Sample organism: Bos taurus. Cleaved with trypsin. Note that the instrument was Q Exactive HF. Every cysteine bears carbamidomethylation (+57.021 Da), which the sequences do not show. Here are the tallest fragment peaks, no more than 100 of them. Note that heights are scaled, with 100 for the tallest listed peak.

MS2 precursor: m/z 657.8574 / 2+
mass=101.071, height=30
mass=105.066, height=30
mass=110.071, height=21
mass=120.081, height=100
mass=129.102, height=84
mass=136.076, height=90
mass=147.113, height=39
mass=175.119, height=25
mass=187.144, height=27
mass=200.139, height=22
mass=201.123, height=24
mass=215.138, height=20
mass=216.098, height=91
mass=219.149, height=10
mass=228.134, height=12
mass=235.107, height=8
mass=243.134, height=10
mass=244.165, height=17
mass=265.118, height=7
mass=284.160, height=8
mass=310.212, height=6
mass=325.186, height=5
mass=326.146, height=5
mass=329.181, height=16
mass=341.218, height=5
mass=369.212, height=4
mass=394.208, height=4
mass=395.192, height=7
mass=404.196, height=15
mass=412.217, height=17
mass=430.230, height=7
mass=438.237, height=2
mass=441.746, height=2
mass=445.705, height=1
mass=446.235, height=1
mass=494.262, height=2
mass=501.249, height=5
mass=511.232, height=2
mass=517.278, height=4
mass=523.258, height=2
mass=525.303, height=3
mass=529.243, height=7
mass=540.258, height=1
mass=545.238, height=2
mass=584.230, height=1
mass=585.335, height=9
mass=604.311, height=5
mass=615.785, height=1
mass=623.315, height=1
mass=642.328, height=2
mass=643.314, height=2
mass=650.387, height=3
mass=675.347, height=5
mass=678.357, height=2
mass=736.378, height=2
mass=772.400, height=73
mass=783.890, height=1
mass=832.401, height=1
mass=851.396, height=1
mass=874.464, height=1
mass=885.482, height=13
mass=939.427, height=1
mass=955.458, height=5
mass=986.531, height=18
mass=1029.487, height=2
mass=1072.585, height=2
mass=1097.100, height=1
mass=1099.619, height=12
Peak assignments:
m/z 147.11: y1 +K
m/z 244.17: y2 +P
m/z 404.20: y3 +C
m/z 517.28: y4 +L
m/z 604.31: y5 +S
m/z 675.35: y6 +A
m/z 772.40: y7 +P
m/z 885.48: y8 +L
m/z 986.53: y9 +T
m/z 1099.62: y10 +L
m/z 216.10: b2 +SQ
m/z 329.18: b3 +L
m/z 430.23: b4 +T
m/z 129.10: y1-H2O
m/z 412.22: b4-H2O
m/z 525.30: b5-H2O
m/z 369.21: int. LPAS
m/z 529.24: int. PASLC
m/z 101.07: imm Q
Matches:
1. SQLTLPASLCPK (very high, 99%)
Mods: only the fixed ones; Elemental formula: C57H99N15O18S; Precursor error: -0.8 ppm; Share of listed intensity explained: 47%; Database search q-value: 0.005; Neutral mass: 1313.700 Da; Specificity: one end was not made by the enzyme; Residues whose order the peaks leave open: S1-Q2